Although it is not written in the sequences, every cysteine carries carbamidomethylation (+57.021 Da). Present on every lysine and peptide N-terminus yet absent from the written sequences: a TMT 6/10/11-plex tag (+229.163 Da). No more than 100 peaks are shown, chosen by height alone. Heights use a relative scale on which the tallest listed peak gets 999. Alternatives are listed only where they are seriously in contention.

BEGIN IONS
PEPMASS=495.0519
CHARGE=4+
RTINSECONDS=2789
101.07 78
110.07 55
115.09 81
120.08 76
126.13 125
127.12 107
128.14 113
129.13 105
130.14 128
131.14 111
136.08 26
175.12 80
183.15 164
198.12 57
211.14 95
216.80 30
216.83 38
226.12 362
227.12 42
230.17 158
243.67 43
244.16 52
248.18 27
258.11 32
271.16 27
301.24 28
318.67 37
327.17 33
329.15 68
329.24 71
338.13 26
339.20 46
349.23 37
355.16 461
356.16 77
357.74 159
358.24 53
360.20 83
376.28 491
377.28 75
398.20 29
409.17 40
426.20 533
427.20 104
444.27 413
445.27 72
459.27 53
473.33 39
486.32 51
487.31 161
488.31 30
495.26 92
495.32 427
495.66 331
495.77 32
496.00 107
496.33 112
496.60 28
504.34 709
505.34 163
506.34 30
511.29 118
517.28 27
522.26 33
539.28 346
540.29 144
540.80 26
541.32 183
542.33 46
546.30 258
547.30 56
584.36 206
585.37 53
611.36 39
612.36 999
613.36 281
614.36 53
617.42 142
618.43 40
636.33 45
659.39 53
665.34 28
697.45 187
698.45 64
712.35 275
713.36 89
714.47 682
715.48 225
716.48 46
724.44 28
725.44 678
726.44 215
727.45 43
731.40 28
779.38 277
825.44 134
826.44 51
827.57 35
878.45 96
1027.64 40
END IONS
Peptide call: VDPALPQEAIPLQK (0.99)
Elemental formula: C85[13C]8H155N19[15N]2O25; Calculated mass: 1976.1712 Da; Share of listed intensity explained: 74%; Bond coverage: 10 of 13; Protein's organism: Rattus norvegicus; Neutral mass: 1976.178 Da
Fragment ions:
| m/z | ion |
|---|---|
| 612.36 | b4 |
| 504.34 | y2 |
| 714.47 | y4 |
| 725.44 | b5 |
| 426.20 | internal PQEA |
| 376.28 | y1 |
| 355.16 | internal PQE |
| 444.27 | b2 |
| 226.12 | internal PQ |
| 539.28 | internal PQEAI |
| 613.36 | b4+i |
| 715.48 | y4+i |
| 726.44 | b5+i |
| 584.36 | a4 |
| 697.45 | y4-NH3 |
| 541.32 | b3 |
| 183.15 | internal LP-CO |
| 505.34 | y2+i |
| 487.31 | y2-NH3 |
| 357.74 | y4^2 |
| 230.17 | cleaved tag |
| 540.29 | internal PQEAI+i |
| 617.42 | y3 |
| 130.14 | reporter ion |
| 126.13 | reporter ion |
| 128.14 | reporter ion |
| 131.14 | reporter ion |
| 127.12 | reporter ion |
| 129.13 | reporter ion |
| 427.20 | internal PQEA+i |
| 211.14 | internal LP |
| 101.07 | immonium Q |
| 356.16 | internal PQE+i |
| 377.28 | y1+i |
| 445.27 | b2+i |
| 329.24 | b1 |
| 329.15 | internal QEA |
| 698.45 | y4-NH3+i |
| 198.12 | internal PQ-CO |
| 358.24 | y4^2+i |
| 614.36 | b4+2i |
| 585.37 | a4+i |
| 244.16 | y2-NH3^2 |
| 486.32 | y2-H2O |
| 339.20 | internal LPQ |
| 716.48 | y4+2i |
| 636.33 | internal PALPQE |
| 727.45 | b5+2i |
| 227.12 | internal PQ+i |
| 618.43 | y3+i |
| 1027.64 | y7 |
| 349.23 | y4-NH3^2 |
| 258.11 | internal QE |
| 506.34 | y2+2i |
| 488.31 | y2-NH3+i |
| 301.24 | a1 |
Further peaks fit a co-eluting peptide: YFGDIISVGQR/3 at m/z 495.28, with y1 175.12, y3 360.20, y4 459.27, y5 546.30, y6 659.39, b4 712.35, b5 825.44

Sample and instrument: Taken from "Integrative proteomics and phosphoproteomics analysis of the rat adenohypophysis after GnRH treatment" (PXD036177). The sample under study is from Rattus norvegicus. Sample details: material: adenohypophysis; multiplexed conditions: negative control and GnRH (gonadorelin) treated. Enzyme used for proteolysis: trypsin. Instrument and fragmentation method: Q Exactive HF, HCD.